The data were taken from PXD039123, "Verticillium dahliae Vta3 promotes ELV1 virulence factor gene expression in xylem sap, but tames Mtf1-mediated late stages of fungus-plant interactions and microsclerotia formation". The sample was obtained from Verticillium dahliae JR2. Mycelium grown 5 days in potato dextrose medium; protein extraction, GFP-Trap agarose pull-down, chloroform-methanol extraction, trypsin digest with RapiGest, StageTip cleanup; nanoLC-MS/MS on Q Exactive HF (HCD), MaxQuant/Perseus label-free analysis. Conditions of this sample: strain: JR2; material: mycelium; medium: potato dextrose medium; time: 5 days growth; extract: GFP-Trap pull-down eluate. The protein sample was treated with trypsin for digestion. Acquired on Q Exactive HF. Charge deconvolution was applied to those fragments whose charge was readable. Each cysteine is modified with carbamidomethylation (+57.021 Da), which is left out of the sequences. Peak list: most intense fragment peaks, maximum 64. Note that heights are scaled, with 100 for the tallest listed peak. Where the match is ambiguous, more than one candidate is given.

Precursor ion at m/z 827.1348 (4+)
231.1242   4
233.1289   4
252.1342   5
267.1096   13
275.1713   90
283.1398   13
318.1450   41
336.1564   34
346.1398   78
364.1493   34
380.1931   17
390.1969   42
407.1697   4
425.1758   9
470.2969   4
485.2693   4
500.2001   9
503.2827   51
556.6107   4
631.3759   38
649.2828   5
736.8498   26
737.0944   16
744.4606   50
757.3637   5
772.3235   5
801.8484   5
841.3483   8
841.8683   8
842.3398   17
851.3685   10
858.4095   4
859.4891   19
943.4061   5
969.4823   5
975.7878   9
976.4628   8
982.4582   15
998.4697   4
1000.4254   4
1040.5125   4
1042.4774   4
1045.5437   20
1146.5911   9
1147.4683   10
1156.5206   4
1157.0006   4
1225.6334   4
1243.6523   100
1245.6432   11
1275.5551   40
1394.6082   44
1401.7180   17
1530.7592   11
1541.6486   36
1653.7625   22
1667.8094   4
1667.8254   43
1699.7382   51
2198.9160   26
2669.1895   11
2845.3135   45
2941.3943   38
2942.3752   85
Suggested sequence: (+42.01)-ASYPPGQCCAATGFKHEGTPTGEDIKIDAGK
Probability: 0.90
Modifications: acetylation on the N-terminus
Molecular formula: C141H217N39O49S2
Precursor mass error: -0.8 ppm
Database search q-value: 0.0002
Order taken from the database: A1-Y3, P5-K15, G18-T19, G22-E23, A29-K31
Marked peaks:
231.1242   4 (unknown)
233.1289   4 (unknown)
252.1342   5 (int. PPG)
267.1096   13 (int. HE)
275.1713   90 (y3)
283.1398   13 (int. PGQ)
318.1450   41 (unknown)
336.1564   34 (a3)
346.1398   78 (b3-H2O)
364.1493   34 (b3)
380.1931   17 (int. PPGQ)
390.1969   42 (y4)
407.1697   4 (unknown)
425.1758   9 (int. HEGT)
470.2969   4 (int. DIKI)
485.2693   4 (y5-H2O)
500.2001   9 (int. PTGED)
503.2827   51 (y5)
556.6107   4 (y16(3+))
631.3759   38 (y6)
649.2828   5 (unknown)
736.8498   26 (unknown)
737.0944   16 (unknown)
744.4606   50 (y7)
757.3637   5 (y15-NH3(2+))
772.3235   5 (unknown)
801.8484   5 (unknown)
841.3483   8 (unknown)
841.8683   8 (unknown)
842.3398   17 (unknown)
851.3685   10 (unknown)
858.4095   4 (unknown)
859.4891   19 (y8)
943.4061   5 (unknown)
969.4823   5 (unknown)
975.7878   9 (unknown)
976.4628   8 (unknown)
982.4582   15 (unknown)
998.4697   4 (unknown)
1000.4254   4 (unknown)
1040.5125   4 (unknown)
1042.4774   4 (unknown)
1045.5437   20 (y10)
1146.5911   9 (y11)
1147.4683   10 (unknown)
1156.5206   4 (unknown)
1157.0006   4 (unknown)
1225.6334   4 (y12-H2O)
1243.6523   100 (y12)
1245.6432   11 (unknown)
1275.5551   40 (unknown)
1394.6082   44 (unknown)
1401.7180   17 (y14)
1530.7592   11 (y15)
1541.6486   36 (unknown)
1653.7625   22 (unknown)
1667.8094   4 (unknown)
1667.8254   43 (y16)
1699.7382   51 (unknown)
2198.9160   26 (unknown)
2669.1895   11 (unknown)
2845.3135   45 (y27)
2941.3943   38 (unknown)
2942.3752   85 (y28)